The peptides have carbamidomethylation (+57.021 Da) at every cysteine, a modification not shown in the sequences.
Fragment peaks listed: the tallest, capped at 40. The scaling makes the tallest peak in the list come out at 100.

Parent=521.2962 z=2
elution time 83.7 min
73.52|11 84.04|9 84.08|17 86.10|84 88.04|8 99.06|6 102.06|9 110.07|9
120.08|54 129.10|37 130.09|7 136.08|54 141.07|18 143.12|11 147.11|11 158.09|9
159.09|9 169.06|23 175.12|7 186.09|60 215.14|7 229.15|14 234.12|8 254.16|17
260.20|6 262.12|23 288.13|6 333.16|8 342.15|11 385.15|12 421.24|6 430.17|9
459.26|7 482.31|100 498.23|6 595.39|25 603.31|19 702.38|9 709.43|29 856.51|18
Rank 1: ANFNLPRPI
Probability correct: 0.99
Modified residues: none
Formula: C48H76N14O12
Matched intensity: 61%
Residues whose order the peaks leave open: A1-N2, P6-R7, P8-I9
Interpreted peaks:
73.52|11[?] 84.04|9[?] 84.08|17[?] 86.10|84[imm(L/I)] 88.04|8[?] 99.06|6[?] 102.06|9[?] 110.07|9[?]
120.08|54[imm(F)] 129.10|37[?] 130.09|7[?] 136.08|54[?] 141.07|18[?] 143.12|11[?] 147.11|11[?] 158.09|9[a2]
159.09|9[?] 169.06|23[b2-NH3] 175.12|7[?] 186.09|60[b2] 215.14|7[?] 229.15|14[y2] 234.12|8[int NF-CO] 254.16|17[int PR]
260.20|6[?] 262.12|23[int NF] 288.13|6[?] 333.16|8[b3] 342.15|11[?] 385.15|12[?] 421.24|6[?] 430.17|9[b4-NH3]
459.26|7[?] 482.31|100[y4] 498.23|6[?] 595.39|25[y5] 603.31|19[?] 702.38|9[?] 709.43|29[y6] 856.51|18[y7]

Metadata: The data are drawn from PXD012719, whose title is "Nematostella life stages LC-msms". The origin of the sample is Nematostella vectensis. The sample was digested using trypsin. For these measurements the instrument was Q Exactive and fragmentation was done by HCD.